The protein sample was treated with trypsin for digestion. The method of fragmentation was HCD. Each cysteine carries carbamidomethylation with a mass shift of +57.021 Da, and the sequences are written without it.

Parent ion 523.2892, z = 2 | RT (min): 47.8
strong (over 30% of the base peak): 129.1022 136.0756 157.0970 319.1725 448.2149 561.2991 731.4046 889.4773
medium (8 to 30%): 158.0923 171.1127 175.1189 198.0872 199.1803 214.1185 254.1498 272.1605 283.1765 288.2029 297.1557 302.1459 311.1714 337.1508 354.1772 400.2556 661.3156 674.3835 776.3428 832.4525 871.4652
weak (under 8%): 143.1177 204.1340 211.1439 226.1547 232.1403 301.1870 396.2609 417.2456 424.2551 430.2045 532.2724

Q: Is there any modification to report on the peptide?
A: Yes. Reportable: carbamylation on the N-terminus.

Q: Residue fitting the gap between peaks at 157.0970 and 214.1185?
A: The match is glycine (G): gap 57.0215, residue mass 57.0215.

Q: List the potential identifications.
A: (carb)-LGTGLLESGR
Confidence: very strong

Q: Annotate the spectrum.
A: a1 at 129.10, internal GL-CO at 143.12, b1 at 157.10, y1-NH3 at 158.09, internal GL at 171.11, y1 at 175.12, b2 at 214.12, y2 at 232.14, internal TGL-H2O at 254.15, internal TGL at 272.16, b3-H2O at 297.16, y3-NH3 at 302.15, y3 at 319.17, b4-H2O at 354.18, y4-H2O at 430.20, y4 at 448.21, y5 at 561.30, y6 at 674.38, y7 at 731.40, y8 at 832.45, y9 at 889.48

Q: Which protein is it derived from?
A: Arf-GAP with coiled-coil, ANK repeat and PH domain-containing protein 1 (ACAP1, Q15027), residues 41 to 50.

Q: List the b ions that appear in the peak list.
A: b1 and b2.

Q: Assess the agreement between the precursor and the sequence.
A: The error is +7.1 ppm relative to the theoretical m/z of 523.2855.

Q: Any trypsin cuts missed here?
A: None present.